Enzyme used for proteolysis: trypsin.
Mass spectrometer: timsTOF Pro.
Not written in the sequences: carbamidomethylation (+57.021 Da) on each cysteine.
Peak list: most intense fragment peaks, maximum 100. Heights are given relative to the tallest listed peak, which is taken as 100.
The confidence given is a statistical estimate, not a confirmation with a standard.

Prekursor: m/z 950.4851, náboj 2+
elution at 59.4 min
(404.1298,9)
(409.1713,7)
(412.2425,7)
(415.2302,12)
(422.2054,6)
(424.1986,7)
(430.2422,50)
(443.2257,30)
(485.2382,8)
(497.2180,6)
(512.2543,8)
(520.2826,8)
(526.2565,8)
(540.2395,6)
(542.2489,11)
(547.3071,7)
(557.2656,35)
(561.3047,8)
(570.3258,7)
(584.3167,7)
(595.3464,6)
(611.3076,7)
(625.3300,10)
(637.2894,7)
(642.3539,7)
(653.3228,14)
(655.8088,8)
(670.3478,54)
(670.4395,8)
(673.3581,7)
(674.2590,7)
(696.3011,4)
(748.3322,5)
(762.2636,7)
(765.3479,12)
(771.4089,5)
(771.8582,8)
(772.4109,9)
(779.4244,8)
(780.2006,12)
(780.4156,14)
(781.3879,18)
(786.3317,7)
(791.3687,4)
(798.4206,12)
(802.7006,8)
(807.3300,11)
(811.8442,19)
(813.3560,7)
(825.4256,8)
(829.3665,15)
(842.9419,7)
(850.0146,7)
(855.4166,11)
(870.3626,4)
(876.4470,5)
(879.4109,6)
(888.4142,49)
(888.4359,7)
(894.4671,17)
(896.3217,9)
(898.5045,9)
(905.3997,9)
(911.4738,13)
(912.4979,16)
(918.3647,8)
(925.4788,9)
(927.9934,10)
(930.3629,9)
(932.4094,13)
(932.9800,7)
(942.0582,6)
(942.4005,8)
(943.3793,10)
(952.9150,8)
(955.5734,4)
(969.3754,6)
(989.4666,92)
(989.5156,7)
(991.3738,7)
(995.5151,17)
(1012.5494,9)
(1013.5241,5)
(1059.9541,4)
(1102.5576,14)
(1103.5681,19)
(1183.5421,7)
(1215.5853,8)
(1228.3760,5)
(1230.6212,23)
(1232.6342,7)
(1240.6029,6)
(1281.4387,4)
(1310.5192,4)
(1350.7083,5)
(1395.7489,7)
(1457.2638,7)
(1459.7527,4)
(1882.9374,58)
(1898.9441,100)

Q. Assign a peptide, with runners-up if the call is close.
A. SQNLNIQITPDM[+15.9949]VPSAR
Confidence: confident
Runners-up: nothing close

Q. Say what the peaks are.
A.
989.4666,y9
670.3478,b6
430.2422,y4
888.4142,y8
557.2656,b5
443.2257,b4
1230.6212,y11
781.3879,b7-NH3
995.5151,b9-NH3
894.4671,b8-NH3
1102.5576,y10
653.3228,b6-NH3
415.2302,a4
798.4206,b7
925.4788,y9-CH4SO
1012.5494,b9
842.9419,y15²⁺
642.3539,a6
540.2395,b5-NH3
791.3687,y7

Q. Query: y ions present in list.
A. y4, y7, y8, y9, y10, y11 and y15.